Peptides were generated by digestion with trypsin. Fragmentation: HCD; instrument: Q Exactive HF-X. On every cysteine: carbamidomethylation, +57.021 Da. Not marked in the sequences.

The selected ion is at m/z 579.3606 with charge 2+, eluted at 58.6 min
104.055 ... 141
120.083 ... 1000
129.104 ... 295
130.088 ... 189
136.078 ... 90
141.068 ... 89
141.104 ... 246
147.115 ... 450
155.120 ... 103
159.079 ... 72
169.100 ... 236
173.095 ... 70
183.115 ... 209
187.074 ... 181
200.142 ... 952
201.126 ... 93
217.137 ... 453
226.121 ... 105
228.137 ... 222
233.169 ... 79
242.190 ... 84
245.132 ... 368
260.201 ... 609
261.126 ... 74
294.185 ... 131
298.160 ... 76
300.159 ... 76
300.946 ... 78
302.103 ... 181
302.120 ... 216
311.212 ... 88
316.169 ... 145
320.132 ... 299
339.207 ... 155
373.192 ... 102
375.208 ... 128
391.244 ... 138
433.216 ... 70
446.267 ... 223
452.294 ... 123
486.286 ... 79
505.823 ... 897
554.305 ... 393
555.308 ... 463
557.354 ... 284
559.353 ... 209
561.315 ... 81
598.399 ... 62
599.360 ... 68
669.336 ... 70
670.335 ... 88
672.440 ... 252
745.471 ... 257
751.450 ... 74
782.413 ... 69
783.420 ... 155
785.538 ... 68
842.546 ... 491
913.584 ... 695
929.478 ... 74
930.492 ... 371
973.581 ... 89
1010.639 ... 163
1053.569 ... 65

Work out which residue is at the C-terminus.
The residue is lysine (K).

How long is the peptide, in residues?
Peptide length = 11 residues.

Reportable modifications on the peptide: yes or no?
None.

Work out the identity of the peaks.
[(147.115, "y1"), (260.201, "y2"), (446.267, "y4"), (559.353, "y5"), (672.440, "y6"), (842.546, "y8"), (913.584, "y9"), (1010.639, "y10"), (505.823, "y10 2+"), (245.132, "b2"), (316.169, "b3"), (373.192, "b4"), (599.360, "b6"), (129.104, "y1-H2O"), (130.088, "y1-NH3"), (242.190, "y2-H2O"), (298.160, "b3-H2O"), (217.137, "a2"), (141.104, "PA-CO internal"), (159.079, "GE-CO internal"), (169.100, "PA internal"), (187.074, "GE internal"), (226.121, "PAG internal"), (300.159, "IGE internal"), (339.207, "PAGL internal"), (452.294, "PAGLL internal"), (120.083, "F immonium")]

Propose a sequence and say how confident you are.
FPAGLLIGEIK - secure

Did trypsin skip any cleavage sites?
Zero.

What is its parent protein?
Cell shape-determining protein MreC (mreC, A0A1D2KDT8, Brochothrix thermosphacta), residues 235 to 245.

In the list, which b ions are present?
b2, b3, b4 and b6.

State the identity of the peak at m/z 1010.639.
m/z 1010.639 is y10: the last 10 residues (PAGLLIGEIK), charge 1+.